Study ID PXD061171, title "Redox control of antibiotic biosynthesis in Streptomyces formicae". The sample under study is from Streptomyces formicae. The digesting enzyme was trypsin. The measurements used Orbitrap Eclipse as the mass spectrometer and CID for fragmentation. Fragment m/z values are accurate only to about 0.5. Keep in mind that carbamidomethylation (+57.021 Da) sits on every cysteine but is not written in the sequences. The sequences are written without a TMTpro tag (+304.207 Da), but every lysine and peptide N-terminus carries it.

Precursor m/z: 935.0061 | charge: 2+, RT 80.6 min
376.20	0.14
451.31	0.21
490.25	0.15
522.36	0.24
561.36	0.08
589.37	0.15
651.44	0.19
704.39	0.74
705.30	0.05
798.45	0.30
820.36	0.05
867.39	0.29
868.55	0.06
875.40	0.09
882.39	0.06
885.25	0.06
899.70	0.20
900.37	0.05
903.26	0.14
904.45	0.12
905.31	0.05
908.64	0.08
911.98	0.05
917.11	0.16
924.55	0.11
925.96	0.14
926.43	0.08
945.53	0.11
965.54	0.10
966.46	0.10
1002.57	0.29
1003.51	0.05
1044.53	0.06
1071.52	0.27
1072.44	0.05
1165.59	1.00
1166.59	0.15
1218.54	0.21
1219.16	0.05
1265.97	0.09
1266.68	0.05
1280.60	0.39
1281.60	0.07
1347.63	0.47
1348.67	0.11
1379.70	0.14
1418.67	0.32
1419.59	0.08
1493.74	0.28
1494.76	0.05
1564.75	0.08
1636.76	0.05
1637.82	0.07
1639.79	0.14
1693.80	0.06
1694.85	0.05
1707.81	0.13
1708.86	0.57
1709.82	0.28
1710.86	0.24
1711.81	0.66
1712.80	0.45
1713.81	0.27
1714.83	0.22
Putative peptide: ANVDYGFFEAK
Probability correct: 0.99
PTMs: only the fixed ones | Elemental formula: C75[13C]14H131N15[15N]4O24 | Monoisotopic mass: 1867.9965 Da | Backbone bonds with an ion: 10 of 10 | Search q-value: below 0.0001 | Protein match: Small ribosomal subunit protein uS3 (rpsC, A0A291QDP0) | Position in protein: 179-189 | Organism: Streptomyces formicae | Measured neutral mass: 1867.998 Da | Order not shown by the fragments: none
Ion assignments:
376.20  b1
451.31  y1
490.25  b2
522.36  y2
561.36  a3
589.37  b3
651.44  y3
704.39  b4
705.30  b4 isotope
798.45  y4
867.39  b5
868.55  b5 isotope
924.55  b6
925.96  prec-H2O(2+)
945.53  y5
1002.57  y6
1003.51  y6 isotope
1071.52  b7
1072.44  b7 isotope
1165.59  y7
1166.59  y7 isotope
1218.54  b8
1280.60  y8
1281.60  y8 isotope
1347.63  b9
1348.67  b9 isotope
1379.70  y9
1418.67  b10
1419.59  b10 isotope
1493.74  y10
1494.76  y10 isotope